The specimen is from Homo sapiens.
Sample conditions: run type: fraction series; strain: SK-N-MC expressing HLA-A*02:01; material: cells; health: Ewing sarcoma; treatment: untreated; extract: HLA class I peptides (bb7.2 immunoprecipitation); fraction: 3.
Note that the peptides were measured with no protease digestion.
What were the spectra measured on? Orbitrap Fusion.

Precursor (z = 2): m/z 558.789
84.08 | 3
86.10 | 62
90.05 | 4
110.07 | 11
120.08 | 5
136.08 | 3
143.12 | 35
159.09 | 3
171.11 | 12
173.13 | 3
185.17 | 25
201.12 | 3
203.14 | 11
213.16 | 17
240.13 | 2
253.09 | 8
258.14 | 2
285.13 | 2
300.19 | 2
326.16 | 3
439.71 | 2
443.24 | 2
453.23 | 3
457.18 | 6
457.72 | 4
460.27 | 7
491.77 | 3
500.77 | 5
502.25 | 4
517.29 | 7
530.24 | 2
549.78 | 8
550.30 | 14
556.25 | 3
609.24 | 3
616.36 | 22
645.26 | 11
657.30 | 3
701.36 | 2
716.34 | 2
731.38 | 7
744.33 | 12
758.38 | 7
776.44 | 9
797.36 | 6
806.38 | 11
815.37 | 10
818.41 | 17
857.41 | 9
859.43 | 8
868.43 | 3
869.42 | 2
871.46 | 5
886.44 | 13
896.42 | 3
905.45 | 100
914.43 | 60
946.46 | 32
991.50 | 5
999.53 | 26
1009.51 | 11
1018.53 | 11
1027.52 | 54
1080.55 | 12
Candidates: {"GLSTGFHDVLA": "high, 99%"}
Chemical formula: C50H77N13O16 | Calculated mass: 1115.5611 Da | Protein: Proton-coupled zinc antiporter SLC30A5 (SLC30A5, Q8TAD4) | Protein positions: 737-747 | Measured neutral mass: 1115.563 Da | Residues whose order the peaks leave open: G1-L2, F6-D8
Peak annotations:
84.08 | 3 <n/a>
86.10 | 62 <immonium L/I>
90.05 | 4 <y1>
110.07 | 11 <immonium H>
120.08 | 5 <immonium F>
136.08 | 3 <n/a>
143.12 | 35 <a2>
159.09 | 3 <n/a>
171.11 | 12 <b2>
173.13 | 3 <int. LS-CO>
185.17 | 25 <n/a>
201.12 | 3 <int. LS>
203.14 | 11 <y2>
213.16 | 17 <n/a>
240.13 | 2 <b3-H2O>
253.09 | 8 <int. HD>
258.14 | 2 <b3>
285.13 | 2 <int. FH>
300.19 | 2 <n/a>
326.16 | 3 <n/a>
439.71 | 2 <n/a>
443.24 | 2 <n/a>
453.23 | 3 <n/a>
457.18 | 6 <int. GFHD>
457.72 | 4 <b9++>
460.27 | 7 <n/a>
491.77 | 3 <n/a>
500.77 | 5 <n/a>
502.25 | 4 <n/a>
517.29 | 7 <n/a>
530.24 | 2 <n/a>
549.78 | 8 <precursor-H2O++>
550.30 | 14 <n/a>
556.25 | 3 <n/a>
609.24 | 3 <n/a>
616.36 | 22 <n/a>
645.26 | 11 <n/a>
657.30 | 3 <n/a>
701.36 | 2 <y6>
716.34 | 2 <n/a>
731.38 | 7 <n/a>
744.33 | 12 <n/a>
758.38 | 7 <y7>
776.44 | 9 <n/a>
797.36 | 6 <b8-H2O>
806.38 | 11 <n/a>
815.37 | 10 <b8>
818.41 | 17 <n/a>
857.41 | 9 <n/a>
859.43 | 8 <y8>
868.43 | 3 <n/a>
869.42 | 2 <n/a>
871.46 | 5 <n/a>
886.44 | 13 <a9>
896.42 | 3 <b9-H2O>
905.45 | 100 <n/a>
914.43 | 60 <b9>
946.46 | 32 <y9>
991.50 | 5 <n/a>
999.53 | 26 <a10>
1009.51 | 11 <b10-H2O>
1018.53 | 11 <n/a>
1027.52 | 54 <b10>
1080.55 | 12 <n/a>
Likely also present: VLSSDGVWRV, 2+, precursor 559.30. Ions: b2 213.16, b3 300.19, y3 460.27, b5 502.25, y5 616.36, y6 731.38, y7 818.41, y8 905.45, y9 1018.53